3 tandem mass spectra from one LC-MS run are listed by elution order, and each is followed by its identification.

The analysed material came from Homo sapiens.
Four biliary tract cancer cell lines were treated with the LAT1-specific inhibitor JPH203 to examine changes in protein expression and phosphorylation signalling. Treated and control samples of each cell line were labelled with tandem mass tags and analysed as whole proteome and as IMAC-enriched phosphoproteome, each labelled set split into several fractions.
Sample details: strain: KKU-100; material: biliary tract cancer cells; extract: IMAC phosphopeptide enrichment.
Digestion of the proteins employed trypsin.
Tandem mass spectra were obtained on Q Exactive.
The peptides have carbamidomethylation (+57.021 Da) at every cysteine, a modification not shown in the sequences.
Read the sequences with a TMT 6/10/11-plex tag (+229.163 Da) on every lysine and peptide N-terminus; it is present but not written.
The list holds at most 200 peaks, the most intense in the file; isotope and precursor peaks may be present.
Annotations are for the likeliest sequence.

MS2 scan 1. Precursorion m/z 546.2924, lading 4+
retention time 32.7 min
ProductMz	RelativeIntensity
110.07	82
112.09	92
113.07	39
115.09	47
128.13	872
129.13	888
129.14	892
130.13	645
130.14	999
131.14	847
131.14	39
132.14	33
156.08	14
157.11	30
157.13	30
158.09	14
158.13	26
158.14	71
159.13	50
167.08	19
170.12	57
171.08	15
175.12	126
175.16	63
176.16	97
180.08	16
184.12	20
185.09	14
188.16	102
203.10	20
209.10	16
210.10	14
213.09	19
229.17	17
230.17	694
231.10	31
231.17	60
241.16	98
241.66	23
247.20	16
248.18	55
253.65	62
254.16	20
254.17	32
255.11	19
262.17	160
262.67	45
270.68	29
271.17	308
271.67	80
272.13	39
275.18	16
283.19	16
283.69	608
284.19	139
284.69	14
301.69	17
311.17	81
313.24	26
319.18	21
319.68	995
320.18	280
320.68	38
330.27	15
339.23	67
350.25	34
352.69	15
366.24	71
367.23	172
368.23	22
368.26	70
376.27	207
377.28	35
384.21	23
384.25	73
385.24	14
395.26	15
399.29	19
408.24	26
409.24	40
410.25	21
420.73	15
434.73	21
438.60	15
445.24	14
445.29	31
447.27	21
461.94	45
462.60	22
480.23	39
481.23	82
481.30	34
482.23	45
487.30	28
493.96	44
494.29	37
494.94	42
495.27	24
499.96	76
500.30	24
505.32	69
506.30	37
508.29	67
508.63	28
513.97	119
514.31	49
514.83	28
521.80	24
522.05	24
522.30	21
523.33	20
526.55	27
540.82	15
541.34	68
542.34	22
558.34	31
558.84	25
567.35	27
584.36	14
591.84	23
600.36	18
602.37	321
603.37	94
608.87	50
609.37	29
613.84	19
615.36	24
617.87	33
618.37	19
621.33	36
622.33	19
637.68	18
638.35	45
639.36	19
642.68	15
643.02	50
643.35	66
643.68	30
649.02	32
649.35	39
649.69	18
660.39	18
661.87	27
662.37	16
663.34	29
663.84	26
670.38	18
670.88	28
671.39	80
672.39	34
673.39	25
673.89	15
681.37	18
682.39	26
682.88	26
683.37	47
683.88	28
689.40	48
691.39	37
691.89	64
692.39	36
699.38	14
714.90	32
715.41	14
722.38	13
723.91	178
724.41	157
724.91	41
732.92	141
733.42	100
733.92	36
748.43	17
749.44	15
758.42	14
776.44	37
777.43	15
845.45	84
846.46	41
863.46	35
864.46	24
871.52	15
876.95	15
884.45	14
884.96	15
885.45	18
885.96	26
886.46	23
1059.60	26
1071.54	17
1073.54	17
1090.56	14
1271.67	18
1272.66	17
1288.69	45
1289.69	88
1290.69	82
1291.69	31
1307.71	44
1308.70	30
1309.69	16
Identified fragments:
110.07	H immonium
112.09	R-NH3 immonium
128.13	tag reporter
129.13	tag reporter
129.14	tag reporter
130.13	tag reporter
130.14	tag reporter
131.14	tag reporter
131.14	tag reporter
132.14	tag reporter 13C
184.12	b1++
230.17	cleaved tag
231.17	cleaved tag 13C
253.65	b2-NH3++
254.16	b2-NH3++ 13C
262.17	b2++
262.67	b2++ 13C
301.69	y3++
339.23	a1
367.23	b1
368.23	b1 13C
376.27	y1
377.28	y1 13C
487.30	y2-H2O
505.32	y2
506.30	b2-NH3
514.83	y5-H2O++
523.33	b2
558.34	y6-H2O++
558.84	y6-H2O++ 13C
567.35	y6++
584.36	y3-H2O
602.37	y3
603.37	y3 13C
608.87	y7-H2O++
609.37	y7-H2O++ 13C
617.87	y7++
618.37	y7++ 13C
671.39	y4-H2O
672.39	y4-H2O 13C
682.39	y8++
689.40	y4
723.91	y9-H3PO4++
724.41	y9-H3PO4++ 13C
724.91	y9-H3PO4++ 13C2
Suggested sequence: HRNT[+79.9663]ETSKSPEK at M+1
Confidence: 90%
Theoretical neutral mass: 2180.1559 Da | Bond coverage: 9 of 11 | Neutral mass: 2181.140 Da (M+1 peak) | Residues whose order the peaks leave open: N3-T4, S7-K8

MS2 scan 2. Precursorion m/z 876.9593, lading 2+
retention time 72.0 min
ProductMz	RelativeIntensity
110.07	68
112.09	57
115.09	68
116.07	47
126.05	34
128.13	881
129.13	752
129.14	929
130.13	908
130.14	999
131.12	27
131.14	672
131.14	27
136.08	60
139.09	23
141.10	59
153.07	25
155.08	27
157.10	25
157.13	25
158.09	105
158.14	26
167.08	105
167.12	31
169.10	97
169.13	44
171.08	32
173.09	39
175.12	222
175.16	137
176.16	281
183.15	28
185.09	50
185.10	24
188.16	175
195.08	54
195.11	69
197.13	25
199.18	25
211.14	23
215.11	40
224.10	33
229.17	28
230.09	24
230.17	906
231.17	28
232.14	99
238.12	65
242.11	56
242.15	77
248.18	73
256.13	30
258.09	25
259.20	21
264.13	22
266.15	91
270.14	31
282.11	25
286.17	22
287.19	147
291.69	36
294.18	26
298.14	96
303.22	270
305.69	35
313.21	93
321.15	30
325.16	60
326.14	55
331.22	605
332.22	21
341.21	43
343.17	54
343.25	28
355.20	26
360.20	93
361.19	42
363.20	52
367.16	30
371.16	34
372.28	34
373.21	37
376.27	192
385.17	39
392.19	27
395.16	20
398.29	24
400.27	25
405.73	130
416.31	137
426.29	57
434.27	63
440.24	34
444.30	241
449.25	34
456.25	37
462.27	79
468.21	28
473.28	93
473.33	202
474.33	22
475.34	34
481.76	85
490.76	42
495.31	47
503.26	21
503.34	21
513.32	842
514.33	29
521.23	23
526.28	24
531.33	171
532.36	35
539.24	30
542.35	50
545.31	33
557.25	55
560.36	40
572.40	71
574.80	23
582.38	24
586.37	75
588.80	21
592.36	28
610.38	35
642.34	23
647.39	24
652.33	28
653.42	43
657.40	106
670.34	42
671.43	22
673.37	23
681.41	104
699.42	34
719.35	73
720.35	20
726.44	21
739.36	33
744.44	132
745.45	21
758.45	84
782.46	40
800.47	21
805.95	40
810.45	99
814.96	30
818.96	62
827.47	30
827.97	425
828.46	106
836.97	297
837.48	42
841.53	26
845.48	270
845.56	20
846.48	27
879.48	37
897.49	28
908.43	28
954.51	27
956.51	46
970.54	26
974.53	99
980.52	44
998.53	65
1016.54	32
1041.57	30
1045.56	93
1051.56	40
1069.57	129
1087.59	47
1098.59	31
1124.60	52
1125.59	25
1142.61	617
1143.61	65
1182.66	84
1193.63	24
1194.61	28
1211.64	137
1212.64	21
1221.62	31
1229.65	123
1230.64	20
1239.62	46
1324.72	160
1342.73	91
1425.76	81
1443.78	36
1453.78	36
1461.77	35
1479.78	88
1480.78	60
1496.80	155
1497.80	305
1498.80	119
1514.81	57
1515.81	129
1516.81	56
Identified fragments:
112.09	R-NH3 immonium
128.13	tag reporter
129.13	tag reporter
129.14	tag reporter
130.13	tag reporter
130.14	tag reporter
131.14	tag reporter
131.14	tag reporter
141.10	internal-PA-CO
155.08	internal-TA-H2O
158.09	y1-NH3
169.10	internal-PA
173.09	internal-TA
175.12	y1
215.11	y2-NH3
230.17	cleaved tag
231.17	cleaved tag 13C
232.14	y2
242.15	internal-LQ
286.17	internal-TAL
298.14	internal-PAE
303.22	a1
331.22	b1
332.22	b1 13C
343.17	y3-NH3
360.20	y3
373.21	internal-STAL
385.17	internal-PAES
416.31	a2
426.29	b2-H2O
444.30	b2
456.25	y4-NH3
473.28	y4
513.32	b3-H3PO4
514.33	b3-H3PO4 13C
557.25	internal-PAESTA
586.37	y5
610.38	b4-H3PO4
657.40	y6
681.41	b5-H3PO4
758.45	y7
810.45	b6-H3PO4
827.47	y8-H2O
827.97	p-H3PO4++
828.46	p-H3PO4++ 13C
845.48	y8
846.48	y8 13C
897.49	b7-H3PO4
908.43	b6
956.51	y9-H2O
974.53	y9
998.53	b8-H3PO4
1045.56	y10
1069.57	b9-H3PO4
1124.60	y11-H2O
1125.59	y11-NH3
1142.61	y11
1143.61	y11 13C
1182.66	b10-H3PO4
1211.64	y12-H3PO4
1212.64	y12-H3PO4 13C
1324.72	y13-H3PO4
Suggested sequence: TIS[+79.9663]PAESTALLQGR
Confidence: 99%
Theoretical neutral mass: 1751.9022 Da | Precursor mass error: +1.1 ppm | Bond coverage: 13 of 13 | Source protein: Centromere protein C (CENPC, Q03188) | Neutral mass: 1751.904 Da | Residues whose order the peaks leave open: none

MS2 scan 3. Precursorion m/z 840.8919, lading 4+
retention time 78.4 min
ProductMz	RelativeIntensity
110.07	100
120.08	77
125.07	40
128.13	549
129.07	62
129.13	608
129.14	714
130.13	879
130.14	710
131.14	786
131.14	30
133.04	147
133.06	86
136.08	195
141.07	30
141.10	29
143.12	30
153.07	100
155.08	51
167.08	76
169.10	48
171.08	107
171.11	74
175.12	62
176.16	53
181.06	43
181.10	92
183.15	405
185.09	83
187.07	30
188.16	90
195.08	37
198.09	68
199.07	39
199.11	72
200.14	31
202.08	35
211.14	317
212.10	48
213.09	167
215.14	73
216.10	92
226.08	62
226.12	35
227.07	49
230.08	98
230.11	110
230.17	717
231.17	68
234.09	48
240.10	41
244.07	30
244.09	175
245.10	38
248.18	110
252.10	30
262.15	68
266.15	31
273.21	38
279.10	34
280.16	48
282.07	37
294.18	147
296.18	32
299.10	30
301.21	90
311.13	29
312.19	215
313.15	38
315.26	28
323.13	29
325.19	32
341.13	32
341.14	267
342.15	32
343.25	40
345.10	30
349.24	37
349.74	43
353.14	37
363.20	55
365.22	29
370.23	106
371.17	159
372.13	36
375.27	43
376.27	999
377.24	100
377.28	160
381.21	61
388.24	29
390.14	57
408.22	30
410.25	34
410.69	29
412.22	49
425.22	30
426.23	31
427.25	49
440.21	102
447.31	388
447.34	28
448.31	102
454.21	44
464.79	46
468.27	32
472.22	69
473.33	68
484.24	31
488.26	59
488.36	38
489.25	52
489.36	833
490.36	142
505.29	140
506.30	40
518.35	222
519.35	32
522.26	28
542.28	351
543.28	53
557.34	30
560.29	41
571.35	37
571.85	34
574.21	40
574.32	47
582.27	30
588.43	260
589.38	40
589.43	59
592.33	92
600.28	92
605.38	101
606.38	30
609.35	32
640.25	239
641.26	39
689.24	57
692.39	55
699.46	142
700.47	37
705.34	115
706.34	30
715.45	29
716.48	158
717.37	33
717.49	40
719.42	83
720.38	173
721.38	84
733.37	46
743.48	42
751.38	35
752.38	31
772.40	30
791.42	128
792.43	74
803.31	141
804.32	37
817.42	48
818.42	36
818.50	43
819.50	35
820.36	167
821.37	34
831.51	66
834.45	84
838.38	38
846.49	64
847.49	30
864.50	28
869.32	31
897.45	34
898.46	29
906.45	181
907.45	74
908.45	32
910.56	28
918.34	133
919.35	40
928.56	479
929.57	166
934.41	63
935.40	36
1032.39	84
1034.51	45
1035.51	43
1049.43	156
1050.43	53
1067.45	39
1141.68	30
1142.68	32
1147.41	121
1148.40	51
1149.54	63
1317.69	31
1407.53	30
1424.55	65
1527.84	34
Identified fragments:
128.13	tag reporter
129.13	tag reporter
129.14	tag reporter
130.13	tag reporter
130.14	tag reporter
131.14	tag reporter
131.14	tag reporter
133.04	C(cam) immonium
136.08	Y immonium
230.17	cleaved tag
231.17	cleaved tag 13C
273.21	a1
294.18	internal-PIT-H2O
301.21	b1
312.19	internal-PIT
313.15	internal-TNP
325.19	internal-NPI
341.14	internal-QPD
342.15	internal-QPD 13C
345.10	internal-DND
370.23	b2-H3PO4
371.17	internal-PLC
372.13	internal-CTQ-H2O
376.27	y1
377.28	y1 13C
390.14	internal-CTQ
426.23	internal-TNPI
427.25	b3-H3PO4
440.21	a2
464.79	y6++
472.22	internal-TPLC
489.36	y2
490.36	y2 13C
542.28	b4-H3PO4
543.28	b4-H3PO4 13C
588.43	y3
589.43	y3 13C
600.28	internal-PLCTQ
640.25	b4
641.26	b4 13C
699.46	y4-NH3
700.47	y4-NH3 13C
705.34	b5-H3PO4
706.34	b5-H3PO4 13C
716.48	y4
717.49	y4 13C
803.31	b5
804.32	b5 13C
820.36	b6-H3PO4
821.37	b6-H3PO4 13C
831.51	y5
910.56	y6-H2O
918.34	b6
919.35	b6 13C
928.56	y6
929.57	y6 13C
934.41	b7-H3PO4
1032.39	b7
1049.43	b8-H3PO4
1050.43	b8-H3PO4 13C
1147.41	b8
1148.40	b8 13C
1317.69	y9
1424.55	b11-H3PO4
1527.84	y11
Suggested sequence: AS[+79.9663]GDYDNDCTNPITPLCTQPDQVIK
Confidence: 99%
Theoretical neutral mass: 3359.5457 Da | Precursor mass error: -2.1 ppm | Bond coverage: 14 of 24 | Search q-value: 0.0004 | Source protein: WD repeat-containing protein 48 (WDR48, Q8TAF3) | Neutral mass: 3359.538 Da | Residues whose order the peaks leave open: S2-D4, C9-T14, P15-L16, C17-Q19